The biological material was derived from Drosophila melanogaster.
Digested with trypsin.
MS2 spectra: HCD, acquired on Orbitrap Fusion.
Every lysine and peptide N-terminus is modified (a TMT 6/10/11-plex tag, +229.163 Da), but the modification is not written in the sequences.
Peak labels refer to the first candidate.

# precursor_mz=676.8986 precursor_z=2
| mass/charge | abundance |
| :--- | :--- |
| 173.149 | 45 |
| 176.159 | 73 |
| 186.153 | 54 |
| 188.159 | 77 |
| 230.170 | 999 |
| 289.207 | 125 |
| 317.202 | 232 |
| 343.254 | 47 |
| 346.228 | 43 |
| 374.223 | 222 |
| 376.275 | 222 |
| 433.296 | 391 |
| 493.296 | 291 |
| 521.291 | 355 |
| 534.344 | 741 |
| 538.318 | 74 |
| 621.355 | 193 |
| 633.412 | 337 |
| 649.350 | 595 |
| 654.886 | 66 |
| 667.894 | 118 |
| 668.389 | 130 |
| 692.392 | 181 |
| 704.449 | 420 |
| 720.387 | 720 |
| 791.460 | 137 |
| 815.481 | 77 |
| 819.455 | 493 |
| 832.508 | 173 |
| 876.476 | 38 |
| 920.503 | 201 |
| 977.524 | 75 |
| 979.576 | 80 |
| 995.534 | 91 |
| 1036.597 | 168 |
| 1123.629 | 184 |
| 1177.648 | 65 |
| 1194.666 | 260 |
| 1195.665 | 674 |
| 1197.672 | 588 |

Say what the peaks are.
- y1, 376.275
- y2, 433.296
- y3, 534.344
- y4, 633.412
- y5, 704.449
- y6, 832.508
- y7, 979.576
- y8, 1036.597
- b1, 317.202
- b2, 374.223
- b3, 521.291
- b4, 649.350
- b5, 720.387
- b6, 819.455
- b7, 920.503
- b8, 977.524
- y6-NH3, 815.481
- a1, 289.207
- a2, 346.228
- a3, 493.296
- a4, 621.355
- a5, 692.392
- a6, 791.460
- precursor-H2O++, 667.894
- precursor-NH3++, 668.389
- tag ion, 230.170

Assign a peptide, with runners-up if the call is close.
- SGFQAVTGK (confidence 0.99)